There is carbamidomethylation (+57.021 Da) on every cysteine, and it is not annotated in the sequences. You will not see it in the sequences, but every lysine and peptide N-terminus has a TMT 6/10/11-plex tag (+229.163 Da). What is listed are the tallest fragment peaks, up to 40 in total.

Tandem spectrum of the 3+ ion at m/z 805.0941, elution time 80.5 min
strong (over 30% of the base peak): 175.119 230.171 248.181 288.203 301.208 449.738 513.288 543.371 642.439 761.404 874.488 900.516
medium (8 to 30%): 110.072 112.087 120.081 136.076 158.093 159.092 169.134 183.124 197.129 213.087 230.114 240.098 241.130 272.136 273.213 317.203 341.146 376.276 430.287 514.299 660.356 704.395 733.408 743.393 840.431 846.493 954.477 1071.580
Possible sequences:
#1 APDFTLPDQQGNPVSLTDLR (near certain)
Calculated mass: 2412.2488 Da | Precursor mass error: +4.8 ppm | Matched intensity: 63% | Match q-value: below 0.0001 | Protein match: thioredoxin-dependent peroxiredoxin (Synpcc7942_1806, Q31M83) | Protein positions: 9-28 | Observed mass: 2412.260 Da | Stretches of unproven order: P2-D3, P7-Q10, G11-N12, P13-V14, S15-D18
Fragment assignments:
112.087 imm. R-NH3
120.081 imm. F
158.093 y1-NH3+
169.134 int PV-CO
175.119 y1+
197.129 int PV
213.087 int PD
230.171 intact tag
273.213 a1+
288.203 y2+
301.208 b1+
341.146 int PDQ
513.288 b3+
660.356 b4+
704.395 y6+
733.408 a5+
743.393 b5-H2O+
761.404 b5+
846.493 a6+
874.488 b6+
900.516 y8+
1071.580 y10+

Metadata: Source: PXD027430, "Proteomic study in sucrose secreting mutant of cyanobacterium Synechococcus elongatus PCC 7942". The sample originates from Synechococcus elongatus PCC 7942 = FACHB-805. Sample details: strain: PCC 7942. Cleavage enzyme: trypsin. Source instrument: Q Exactive HF.